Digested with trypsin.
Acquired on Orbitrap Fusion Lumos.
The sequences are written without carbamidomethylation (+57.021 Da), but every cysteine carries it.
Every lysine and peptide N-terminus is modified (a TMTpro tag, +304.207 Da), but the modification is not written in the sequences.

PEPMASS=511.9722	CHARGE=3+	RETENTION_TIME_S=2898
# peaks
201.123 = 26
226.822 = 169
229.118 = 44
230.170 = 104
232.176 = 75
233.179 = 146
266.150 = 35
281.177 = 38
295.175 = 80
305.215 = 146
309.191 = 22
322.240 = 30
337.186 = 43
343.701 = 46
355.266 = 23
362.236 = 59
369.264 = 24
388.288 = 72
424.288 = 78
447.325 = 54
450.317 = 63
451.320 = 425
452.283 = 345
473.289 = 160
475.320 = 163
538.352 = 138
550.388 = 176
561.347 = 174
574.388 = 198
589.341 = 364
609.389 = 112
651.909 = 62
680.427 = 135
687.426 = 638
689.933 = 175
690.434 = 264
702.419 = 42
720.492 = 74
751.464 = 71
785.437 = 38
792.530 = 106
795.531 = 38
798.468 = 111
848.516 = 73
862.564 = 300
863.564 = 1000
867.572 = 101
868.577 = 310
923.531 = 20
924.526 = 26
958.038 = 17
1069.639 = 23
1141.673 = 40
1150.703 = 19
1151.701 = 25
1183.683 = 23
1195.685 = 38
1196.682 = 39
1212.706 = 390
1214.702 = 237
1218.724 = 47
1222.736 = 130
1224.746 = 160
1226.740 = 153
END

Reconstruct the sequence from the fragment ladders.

In neutral form, the 3+ precursor at m/z 511.9722 has a mass of 1532.895 Da.

y series from the C-terminal end, starting value H2O + H+ (19.018):
y1 451.320: +432.302 = K(+304.21)
y2 538.352: +87.032 = S
y3 609.389: +71.037 = A
y4 680.427: +71.038 = A
y5 751.464: +71.037 = A
y6 848.516: +97.052 = P
Intact peptide (MH+) less the final y ion: 685.39 = a stretch of undetermined residues

The b ions, taken from the N-terminus, build up from a proton (1.007):
b1 452.283: +451.276 = F with the terminal +304.21
b2 589.341: +137.058 = H

Between the cleavages of b 589.341 and y 848.516, by the precursor mass: 97.05 = P

It matches FHPPAAASK, which is 1532.896 Da by calculation.

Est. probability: 0.99
Peak assignments:
m/z 266.150: PPA internal
m/z 295.175: b2++
m/z 305.215: whole tag
m/z 337.186: PPAA internal
m/z 343.701: b3++
m/z 424.288: a1
m/z 451.320: y1
m/z 452.283: b1
m/z 473.289: y7++
m/z 538.352: y2
m/z 561.347: a2
m/z 589.341: b2
m/z 609.389: y3
m/z 680.427: y4
m/z 751.464: y5
m/z 848.516: y6